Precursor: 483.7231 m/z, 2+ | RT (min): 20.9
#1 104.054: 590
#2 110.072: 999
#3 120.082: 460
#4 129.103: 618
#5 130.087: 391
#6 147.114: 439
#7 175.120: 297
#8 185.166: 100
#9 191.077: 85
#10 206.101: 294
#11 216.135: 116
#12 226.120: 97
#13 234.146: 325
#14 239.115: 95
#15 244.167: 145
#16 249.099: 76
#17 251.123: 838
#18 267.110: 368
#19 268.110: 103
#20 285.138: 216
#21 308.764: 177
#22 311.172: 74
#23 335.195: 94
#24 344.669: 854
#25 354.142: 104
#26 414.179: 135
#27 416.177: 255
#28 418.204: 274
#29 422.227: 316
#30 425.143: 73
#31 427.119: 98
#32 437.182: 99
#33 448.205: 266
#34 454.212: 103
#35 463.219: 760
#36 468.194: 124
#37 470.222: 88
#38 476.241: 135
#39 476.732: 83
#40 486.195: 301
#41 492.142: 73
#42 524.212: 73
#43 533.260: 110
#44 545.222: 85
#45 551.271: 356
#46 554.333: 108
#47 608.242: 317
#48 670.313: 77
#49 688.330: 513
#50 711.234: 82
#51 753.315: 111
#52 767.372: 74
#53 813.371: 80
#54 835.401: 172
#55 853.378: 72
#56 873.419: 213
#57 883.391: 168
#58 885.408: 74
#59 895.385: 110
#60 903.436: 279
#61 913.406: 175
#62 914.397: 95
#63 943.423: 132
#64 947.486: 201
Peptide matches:
* MFHESTSK (99%)
Formula: C41H63N11O14S; Monoisotopic mass: 965.4277 Da; Mass error: +4.1 ppm; Intensity explained: 60%; Backbone bonds with an ion: 7 of 7; Protein match: Mis12p (MIS12, A0A1D8PRL4); Residues the ladder does not order: none
Ions assigned:
147.114: y1
234.146: y2
335.195: y3
422.227: y4
551.271: y5
688.330: y6
344.669: y6++
835.401: y7
418.204: y7++
416.177: b3
545.222: b4
129.103: y1-H2O
130.087: y1-NH3
216.135: y2-H2O
533.260: y5-H2O
670.313: y6-H2O
251.123: a2
239.115: internal HE-CO
249.099: internal HE-H2O
267.110: internal HE
285.138: internal FH
354.142: internal HES
414.179: internal FHE
104.054: Imm-M
110.072: Imm-H
120.082: Imm-F

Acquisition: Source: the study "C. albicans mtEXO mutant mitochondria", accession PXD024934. The sample was obtained from Candida albicans. Recorded for this sample: material: isolated mitochondria; extract: FASP trypsin digest. Cleaved with trypsin. For these measurements the instrument was LTQ Orbitrap Elite and fragmentation was done by HCD.